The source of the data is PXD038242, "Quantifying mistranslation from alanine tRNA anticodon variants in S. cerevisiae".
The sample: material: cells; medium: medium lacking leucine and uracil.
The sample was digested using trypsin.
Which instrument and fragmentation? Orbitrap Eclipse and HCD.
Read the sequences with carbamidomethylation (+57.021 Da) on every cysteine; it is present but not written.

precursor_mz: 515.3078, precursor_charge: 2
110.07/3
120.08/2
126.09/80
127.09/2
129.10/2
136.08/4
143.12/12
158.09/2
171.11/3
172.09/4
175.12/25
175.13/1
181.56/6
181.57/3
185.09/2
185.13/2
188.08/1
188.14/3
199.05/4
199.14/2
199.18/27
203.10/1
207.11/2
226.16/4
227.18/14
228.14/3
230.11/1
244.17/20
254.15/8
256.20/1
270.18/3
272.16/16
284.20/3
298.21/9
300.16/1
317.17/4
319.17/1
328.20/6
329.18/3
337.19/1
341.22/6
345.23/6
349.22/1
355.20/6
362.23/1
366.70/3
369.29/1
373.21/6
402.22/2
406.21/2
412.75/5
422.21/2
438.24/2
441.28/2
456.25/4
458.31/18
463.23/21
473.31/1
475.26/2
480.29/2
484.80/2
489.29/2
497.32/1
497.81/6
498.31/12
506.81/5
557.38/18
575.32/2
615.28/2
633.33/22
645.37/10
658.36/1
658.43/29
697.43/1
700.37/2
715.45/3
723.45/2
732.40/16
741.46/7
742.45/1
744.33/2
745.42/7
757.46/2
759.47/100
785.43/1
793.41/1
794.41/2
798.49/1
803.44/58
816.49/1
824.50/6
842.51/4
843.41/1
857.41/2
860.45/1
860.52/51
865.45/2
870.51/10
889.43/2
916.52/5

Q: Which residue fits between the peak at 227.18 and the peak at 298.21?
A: Spacing 71.03 -> alanine (A), residue mass 71.04.

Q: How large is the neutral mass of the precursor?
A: 1028.601 Da, the result of (m/z minus 1.00728) times 2.

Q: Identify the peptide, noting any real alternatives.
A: IIAVK(+42.01)GSGSR (confidence 0.99)

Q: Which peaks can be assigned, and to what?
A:
m/z 126.09: immonium K(ac)-NH3
m/z 803.44: y(8)
m/z 199.18: a(2)
m/z 175.12: y(1)
m/z 633.33: y(6)
m/z 463.23: y(5)
m/z 732.40: y(7)
m/z 227.18: b(2)
m/z 143.12: immonium K(ac)
m/z 298.21: b(3)
m/z 341.22: AVK(+42.01) internal
m/z 916.52: y(9)
m/z 317.17: y(6)(2+)
m/z 284.20: b(5)(2+)
m/z 366.70: y(7)(2+)
m/z 406.21: y(4)
m/z 402.22: y(8)(2+)
m/z 158.09: y(1)-NH3
m/z 319.17: y(3)
m/z 785.43: y(8)-H2O

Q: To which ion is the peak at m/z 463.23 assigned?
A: Ion: y(5). m/z: 463.23. Corresponds to the last 5 residues (GSGSR), charge 1+.

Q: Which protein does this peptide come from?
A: Large ribosomal subunit protein uL14A (RPL23A, P0CX41), residues 36 to 45.

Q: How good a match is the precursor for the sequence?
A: Expected m/z 515.3062; deviation +3.1 ppm.

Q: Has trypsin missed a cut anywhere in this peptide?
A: No missed cleavages.